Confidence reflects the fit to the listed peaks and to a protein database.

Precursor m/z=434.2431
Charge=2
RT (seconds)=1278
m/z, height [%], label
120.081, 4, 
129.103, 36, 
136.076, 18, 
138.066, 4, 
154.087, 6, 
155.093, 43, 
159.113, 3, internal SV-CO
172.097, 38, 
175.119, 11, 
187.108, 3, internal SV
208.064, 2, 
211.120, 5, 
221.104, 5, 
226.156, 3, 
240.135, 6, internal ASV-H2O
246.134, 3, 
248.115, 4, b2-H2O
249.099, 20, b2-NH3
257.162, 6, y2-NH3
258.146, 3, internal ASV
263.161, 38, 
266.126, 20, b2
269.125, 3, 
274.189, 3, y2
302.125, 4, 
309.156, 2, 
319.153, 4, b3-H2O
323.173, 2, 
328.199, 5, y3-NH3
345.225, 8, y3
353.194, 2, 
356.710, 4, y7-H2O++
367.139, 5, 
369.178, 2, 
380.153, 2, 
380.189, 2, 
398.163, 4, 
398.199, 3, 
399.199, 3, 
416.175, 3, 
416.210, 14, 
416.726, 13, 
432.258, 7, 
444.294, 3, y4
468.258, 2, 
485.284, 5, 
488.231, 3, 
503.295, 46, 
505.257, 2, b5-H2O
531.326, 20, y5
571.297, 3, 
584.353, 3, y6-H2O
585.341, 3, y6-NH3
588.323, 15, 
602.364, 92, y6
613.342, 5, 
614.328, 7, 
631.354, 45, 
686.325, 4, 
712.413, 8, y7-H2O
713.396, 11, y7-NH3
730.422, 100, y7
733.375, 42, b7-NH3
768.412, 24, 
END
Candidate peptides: {"HQASVARV": "99%"}
Modified residues: none
Precursor error: -0.7 ppm
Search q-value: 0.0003
Protein: Tripeptidyl-peptidase 1 (TPP1, O14773)
Taxon: Homo sapiens
Measured neutral mass: 866.472 Da

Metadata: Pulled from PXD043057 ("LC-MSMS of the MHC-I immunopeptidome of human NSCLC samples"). The biological material was derived from Homo sapiens. Enzyme: none (no digestion step). For these measurements the instrument was orbitrap.